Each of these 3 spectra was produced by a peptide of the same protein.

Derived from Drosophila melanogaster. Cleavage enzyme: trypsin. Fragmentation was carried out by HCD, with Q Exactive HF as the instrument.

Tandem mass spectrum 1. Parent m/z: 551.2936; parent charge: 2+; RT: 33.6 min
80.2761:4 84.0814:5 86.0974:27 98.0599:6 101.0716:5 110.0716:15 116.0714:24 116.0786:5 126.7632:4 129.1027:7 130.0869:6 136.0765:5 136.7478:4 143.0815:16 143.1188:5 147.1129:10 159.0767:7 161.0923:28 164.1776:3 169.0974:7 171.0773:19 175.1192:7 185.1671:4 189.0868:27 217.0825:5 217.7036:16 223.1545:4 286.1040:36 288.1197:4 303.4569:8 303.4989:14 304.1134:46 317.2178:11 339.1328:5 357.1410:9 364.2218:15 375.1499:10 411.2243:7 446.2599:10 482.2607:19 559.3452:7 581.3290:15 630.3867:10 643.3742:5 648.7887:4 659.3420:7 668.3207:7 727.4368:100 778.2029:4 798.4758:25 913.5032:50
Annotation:
  147.11 y(1) +K
  317.22 y(3) +AV
  446.26 y(4) +E
  559.35 y(5) +I
  630.39 y(6) +A
  727.44 y(7) +P
  364.22 y(7)++
  798.48 y(8) +A
  913.50 y(9) +D
  189.09 b(2) +ST
  304.11 b(3) +D
  375.15 b(4) +A
  129.10 y(1)-H2O
  130.09 y(1)-NH3
  171.08 b(2)-H2O
  286.10 b(3)-H2O
  357.14 b(4)-H2O
  161.09 a(2)
  169.10 int. AP
  217.08 int. TD
  288.12 int. TDA
  411.22 int. PAIE
  482.26 int. PAIEA
  581.33 int. PAIEAV
  84.08 imm(K-NH3)
  86.10 imm(L/I)
Assignment: STDAPAIEAVK
Estimated probability: 0.99

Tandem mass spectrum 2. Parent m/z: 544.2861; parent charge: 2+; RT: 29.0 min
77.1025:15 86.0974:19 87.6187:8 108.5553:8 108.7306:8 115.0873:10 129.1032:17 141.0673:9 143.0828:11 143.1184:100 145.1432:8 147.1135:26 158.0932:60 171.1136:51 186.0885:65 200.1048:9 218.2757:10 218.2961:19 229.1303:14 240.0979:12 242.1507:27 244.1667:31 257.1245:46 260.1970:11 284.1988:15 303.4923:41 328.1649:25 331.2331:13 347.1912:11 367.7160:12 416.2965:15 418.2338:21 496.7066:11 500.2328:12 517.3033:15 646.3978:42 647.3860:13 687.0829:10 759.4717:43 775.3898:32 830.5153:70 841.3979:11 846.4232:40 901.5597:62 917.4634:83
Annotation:
  147.11 y(1) +K
  347.19 y(3) +AE
  418.23 y(4) +A
  517.30 y(5) +V
  775.39 y(7) +EE
  846.42 y(8) +A
  917.46 y(9) +A
  171.11 b(2) +AV
  242.15 b(3) +A
  129.10 y(1)-H2O
  143.12 a(2)
Assignment: AVAAEEVAAEK
Estimated probability: 0.99

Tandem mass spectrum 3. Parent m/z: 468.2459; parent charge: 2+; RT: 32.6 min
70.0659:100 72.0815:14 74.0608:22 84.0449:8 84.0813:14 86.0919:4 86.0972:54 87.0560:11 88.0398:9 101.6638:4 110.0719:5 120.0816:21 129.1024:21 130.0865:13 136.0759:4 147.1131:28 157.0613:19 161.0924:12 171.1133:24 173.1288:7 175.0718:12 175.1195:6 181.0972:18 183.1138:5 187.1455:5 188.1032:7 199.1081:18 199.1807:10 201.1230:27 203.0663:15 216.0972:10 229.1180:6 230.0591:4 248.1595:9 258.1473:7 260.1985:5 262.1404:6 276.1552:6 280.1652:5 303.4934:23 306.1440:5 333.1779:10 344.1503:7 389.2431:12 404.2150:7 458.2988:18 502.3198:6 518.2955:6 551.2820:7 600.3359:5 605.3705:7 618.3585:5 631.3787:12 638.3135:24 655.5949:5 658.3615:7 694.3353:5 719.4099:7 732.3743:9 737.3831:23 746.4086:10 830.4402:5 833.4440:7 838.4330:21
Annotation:
  147.11 y(1) +K
  262.14 y(2) +D
  333.18 y(3) +A
  404.22 y(4) +A
  551.28 y(5) +F
  638.31 y(6) +S
  737.38 y(7) +V
  838.43 y(8) +T
  199.11 b(2) +PT
  129.10 y(1)-H2O
  130.09 y(1)-NH3
  181.10 b(2)-H2O
  280.17 b(3)-H2O
  171.11 a(2)
  173.13 int. TV-CO
  183.11 int. TV-H2O
  201.12 int. TV
  306.14 int. SFA
  70.07 imm(P)
  72.08 imm(V)
  74.06 imm(T)
  84.08 imm(K-NH3)
  88.04 imm(D)
  120.08 imm(F)
Assignment: PTVSFAADK
Estimated probability: 0.99

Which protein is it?
Anon1A4 (Df31, O16043).

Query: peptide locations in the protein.
AVAAEEVAAEK (29-39), PTVSFAADK (79-87), STDAPAIEAVK (130-140).

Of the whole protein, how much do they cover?
Coverage = 31/183 residues = 17%.